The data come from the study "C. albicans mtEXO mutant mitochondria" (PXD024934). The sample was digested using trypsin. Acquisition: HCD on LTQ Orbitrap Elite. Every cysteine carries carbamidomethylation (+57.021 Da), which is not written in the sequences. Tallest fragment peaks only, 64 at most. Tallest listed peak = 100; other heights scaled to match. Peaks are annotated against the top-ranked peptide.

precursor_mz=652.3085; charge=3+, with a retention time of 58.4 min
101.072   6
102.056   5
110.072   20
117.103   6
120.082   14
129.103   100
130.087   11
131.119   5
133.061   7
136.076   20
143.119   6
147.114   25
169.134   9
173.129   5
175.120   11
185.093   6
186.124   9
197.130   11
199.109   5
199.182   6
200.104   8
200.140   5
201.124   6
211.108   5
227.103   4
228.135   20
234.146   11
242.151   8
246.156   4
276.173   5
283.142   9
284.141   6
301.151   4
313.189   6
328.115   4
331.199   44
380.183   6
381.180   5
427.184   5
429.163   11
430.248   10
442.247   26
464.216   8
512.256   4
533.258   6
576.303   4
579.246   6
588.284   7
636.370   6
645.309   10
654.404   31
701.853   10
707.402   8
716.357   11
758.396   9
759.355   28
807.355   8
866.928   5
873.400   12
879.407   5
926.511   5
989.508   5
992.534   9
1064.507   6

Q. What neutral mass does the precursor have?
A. 1953.904 Da, from (m/z − 1.00728) × 3.

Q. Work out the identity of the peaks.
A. y1 = 147.114, y2 = 234.146, y3 = 331.199, y5 = 533.258, y7 = 759.355, y7++ = 380.183, y8 = 873.400, b3 = 301.151, b4 = 464.216, b5 = 579.246, b7 = 807.355, y1-H2O = 129.103, y1-NH3 = 130.087, y3-H2O = 313.189, b3-H2O = 283.142, b9-H2O = 1064.507, PESD internal = 429.163, E immonium = 102.056, F immonium = 120.082, Y immonium = 136.076

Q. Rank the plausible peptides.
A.
1. DGKYDLDFKNPESDPSK | secure, 99%